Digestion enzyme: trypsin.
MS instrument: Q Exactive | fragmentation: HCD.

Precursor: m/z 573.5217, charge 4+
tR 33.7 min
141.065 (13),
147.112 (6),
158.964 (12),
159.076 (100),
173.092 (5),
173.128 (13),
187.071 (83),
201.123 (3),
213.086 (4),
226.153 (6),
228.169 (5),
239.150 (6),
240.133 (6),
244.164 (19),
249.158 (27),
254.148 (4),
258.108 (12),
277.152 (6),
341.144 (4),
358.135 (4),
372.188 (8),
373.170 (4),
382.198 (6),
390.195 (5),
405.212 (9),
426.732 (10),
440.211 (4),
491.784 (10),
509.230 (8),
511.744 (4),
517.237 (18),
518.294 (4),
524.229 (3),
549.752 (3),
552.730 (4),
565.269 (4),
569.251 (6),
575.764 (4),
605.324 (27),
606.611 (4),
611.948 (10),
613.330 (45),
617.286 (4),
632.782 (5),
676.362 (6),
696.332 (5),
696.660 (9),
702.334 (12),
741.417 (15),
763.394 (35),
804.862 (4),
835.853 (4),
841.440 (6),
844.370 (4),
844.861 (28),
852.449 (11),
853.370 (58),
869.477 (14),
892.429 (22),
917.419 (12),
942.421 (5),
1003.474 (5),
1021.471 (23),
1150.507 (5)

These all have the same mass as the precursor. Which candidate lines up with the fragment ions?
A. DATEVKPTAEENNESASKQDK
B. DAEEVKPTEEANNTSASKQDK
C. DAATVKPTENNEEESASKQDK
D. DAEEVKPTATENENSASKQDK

Answer: C
Matching the b and y ions to the spectrum gives 10 for A, 9 for B, 20 for C and 9 for D.

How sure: 0.99
Annotated peaks: 147.112 y(1), 390.195 y(3), 518.294 y(4), 605.324 y(5), 676.362 y(6), 763.394 y(7), 382.198 y(7)^2, 892.429 y(8), 1021.471 y(9), 1150.507 y(10), 575.764 y(10)^2, 632.782 y(11)^2, 804.862 y(14)^2, 853.370 y(15)^2, 569.251 y(15)^3, 917.419 y(16)^2, 611.948 y(16)^3, 702.334 y(19)^3, 187.071 b(2), 258.108 b(3), 372.188 y(3)-H2O, 373.170 y(3)-NH3, 1003.474 y(9)-H2O, 844.370 y(15)-H2O^2, 844.861 y(15)-NH3^2, 341.144 b(4)-H2O, 440.211 b(5)-H2O, 942.421 b(18)-H2O^2, 159.076 a(2), 173.092 int(AT), 173.128 int(TV-CO), 201.123 int(TV), 226.153 int(KP), 228.169 int(VK), 358.135 int(ENN)